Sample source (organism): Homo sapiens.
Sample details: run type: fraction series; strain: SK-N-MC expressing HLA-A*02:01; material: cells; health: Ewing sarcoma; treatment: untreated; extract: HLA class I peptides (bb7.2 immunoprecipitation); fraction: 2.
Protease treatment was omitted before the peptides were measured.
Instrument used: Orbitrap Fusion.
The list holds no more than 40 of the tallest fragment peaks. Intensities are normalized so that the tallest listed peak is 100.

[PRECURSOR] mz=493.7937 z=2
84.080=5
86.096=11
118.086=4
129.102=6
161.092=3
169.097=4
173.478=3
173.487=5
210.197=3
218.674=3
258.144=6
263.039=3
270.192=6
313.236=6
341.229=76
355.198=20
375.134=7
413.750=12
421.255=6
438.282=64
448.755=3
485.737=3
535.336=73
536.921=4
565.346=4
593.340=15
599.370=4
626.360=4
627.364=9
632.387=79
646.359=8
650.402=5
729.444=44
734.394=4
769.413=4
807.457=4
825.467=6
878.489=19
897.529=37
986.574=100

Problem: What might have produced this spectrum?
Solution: RLAPPPPPAA, near certain, 99%

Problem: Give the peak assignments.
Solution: y2 161.092 | y3 258.144 | y4 355.198 | y7 646.359 | b2 270.192 | b3 341.229 | b4 438.282 | b5 535.336 | b6 632.387 | b7 729.444 | b8^2+ 413.750 | b9 897.529 | b4-NH3 421.255 | a3 313.236 | precursor 986.574 | int. AP 169.097 | imm L/I 86.096

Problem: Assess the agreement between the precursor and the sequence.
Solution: The mass error is +2.0 ppm, as the calculated m/z is 493.7927.

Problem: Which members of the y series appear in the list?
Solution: y2, y3, y4 and y7.

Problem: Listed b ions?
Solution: b2, b3, b4, b5, b6, b7, b8 and b9.